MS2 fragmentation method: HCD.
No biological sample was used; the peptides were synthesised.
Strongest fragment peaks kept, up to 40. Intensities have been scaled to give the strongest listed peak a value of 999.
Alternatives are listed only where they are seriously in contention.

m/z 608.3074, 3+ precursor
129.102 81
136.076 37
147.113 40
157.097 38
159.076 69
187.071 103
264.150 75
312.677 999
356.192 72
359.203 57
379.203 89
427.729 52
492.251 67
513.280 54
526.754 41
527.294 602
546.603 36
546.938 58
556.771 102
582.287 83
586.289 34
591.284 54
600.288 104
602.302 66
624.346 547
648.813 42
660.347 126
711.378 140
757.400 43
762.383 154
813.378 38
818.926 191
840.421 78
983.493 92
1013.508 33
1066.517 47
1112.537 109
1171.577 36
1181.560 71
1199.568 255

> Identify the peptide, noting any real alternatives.
GELGRFPPEESPPAPSR, 0.99

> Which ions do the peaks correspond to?
mz,ion
359.203,y3
527.294,y5
264.150,y5^2
624.346,y6
312.677,y6^2
711.378,y7
356.192,y7^2
840.421,y8
1066.517,y10
582.287,y11^2
762.383,y14^2
818.926,y15^2
187.071,b2
513.280,b5
660.347,b6
757.400,b7
379.203,b7^2
427.729,b8^2
983.493,b9
492.251,b9^2
1112.537,b10
556.771,b10^2
1199.568,b11
600.288,b11^2
648.813,b12^2
1181.560,b11-H2O
591.284,b11-H2O^2
159.076,a2
1171.577,a11
602.302,precursor-H2O^3

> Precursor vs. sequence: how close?
Using the theoretical m/z of 608.3076, one obtains an error of -0.3 ppm.

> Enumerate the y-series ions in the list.
y3, y5, y6, y7, y8, y10, y11, y14 and y15.

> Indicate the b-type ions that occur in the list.
b2, b5, b6, b7, b8, b9, b10, b11 and b12.